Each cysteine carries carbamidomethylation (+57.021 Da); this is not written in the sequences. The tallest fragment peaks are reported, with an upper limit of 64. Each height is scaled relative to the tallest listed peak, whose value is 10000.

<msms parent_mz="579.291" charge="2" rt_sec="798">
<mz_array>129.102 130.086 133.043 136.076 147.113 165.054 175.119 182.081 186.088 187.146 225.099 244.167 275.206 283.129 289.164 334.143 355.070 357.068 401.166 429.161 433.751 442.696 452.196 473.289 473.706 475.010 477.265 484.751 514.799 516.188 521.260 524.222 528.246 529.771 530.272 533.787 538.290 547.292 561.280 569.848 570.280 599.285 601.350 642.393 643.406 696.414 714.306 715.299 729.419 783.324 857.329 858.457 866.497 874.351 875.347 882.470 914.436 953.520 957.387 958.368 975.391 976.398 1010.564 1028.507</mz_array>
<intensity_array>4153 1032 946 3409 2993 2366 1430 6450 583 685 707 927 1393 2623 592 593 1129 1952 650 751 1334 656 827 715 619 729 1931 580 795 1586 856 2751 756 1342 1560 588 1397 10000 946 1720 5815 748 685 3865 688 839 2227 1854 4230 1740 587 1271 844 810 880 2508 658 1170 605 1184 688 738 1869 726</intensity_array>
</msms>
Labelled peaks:
175.119  y1+ +R
642.393  y6+
729.419  y7+ +S
866.497  y8+ +H
433.751  y8++
953.520  y9+ +S
477.265  y9++
429.161  b4+
516.188  b5+ +S
547.292  prec-CH4SO++
570.280  prec-H2O++
Suggested sequence: GM[Oxidation]SHSPSVALR
Match probability: 98%
Modified residues: oxidation on M2
Theoretical neutral mass: 1156.5659 Da
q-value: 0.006
Neutral mass: 1156.567 Da

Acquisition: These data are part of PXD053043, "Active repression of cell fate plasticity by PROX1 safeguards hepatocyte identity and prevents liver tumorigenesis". The sample was taken from Mus musculus. Experimental condition: strain: C57BL/6N; extract: nuclear lysate immunoprecipitation. Enzyme: trypsin. Instrument = Orbitrap Exploris 480; fragmentation = HCD.